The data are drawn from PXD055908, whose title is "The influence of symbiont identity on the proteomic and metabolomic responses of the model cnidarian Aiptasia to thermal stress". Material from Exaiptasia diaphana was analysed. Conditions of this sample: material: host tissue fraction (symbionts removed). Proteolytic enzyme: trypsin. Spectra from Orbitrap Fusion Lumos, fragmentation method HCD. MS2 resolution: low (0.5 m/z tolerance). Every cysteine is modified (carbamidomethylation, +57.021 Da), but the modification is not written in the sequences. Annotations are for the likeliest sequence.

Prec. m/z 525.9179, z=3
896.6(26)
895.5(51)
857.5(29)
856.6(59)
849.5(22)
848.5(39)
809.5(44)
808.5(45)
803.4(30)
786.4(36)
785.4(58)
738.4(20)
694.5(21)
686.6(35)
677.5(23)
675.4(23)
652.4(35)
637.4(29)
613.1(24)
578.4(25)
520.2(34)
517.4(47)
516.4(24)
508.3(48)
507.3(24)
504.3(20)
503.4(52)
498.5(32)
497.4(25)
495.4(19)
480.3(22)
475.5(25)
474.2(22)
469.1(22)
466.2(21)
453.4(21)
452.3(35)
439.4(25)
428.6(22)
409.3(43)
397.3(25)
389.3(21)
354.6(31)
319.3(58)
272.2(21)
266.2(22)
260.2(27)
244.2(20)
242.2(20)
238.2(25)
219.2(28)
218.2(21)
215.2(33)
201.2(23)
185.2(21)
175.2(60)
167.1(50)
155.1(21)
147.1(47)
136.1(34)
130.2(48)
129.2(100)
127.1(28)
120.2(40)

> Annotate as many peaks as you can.
y1	147.1
y2	218.2
y4	452.3
y6	652.4
b2	272.2
b3	409.3
b4	508.3
b5	637.4
b5^2+	319.3
b6^2+	354.6
b9^2+	498.5
y2-NH3	201.2
b7-H2O^2+	389.3
a2	244.2
a4	480.3
precursor-H2O^3+	520.2
imm Y	136.1

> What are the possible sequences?
DRHVEASEAEAYAK (confidence 99%)

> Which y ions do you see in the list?
y1, y2, y4 and y6.

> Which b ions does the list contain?
b2, b3, b4, b5, b6 and b9.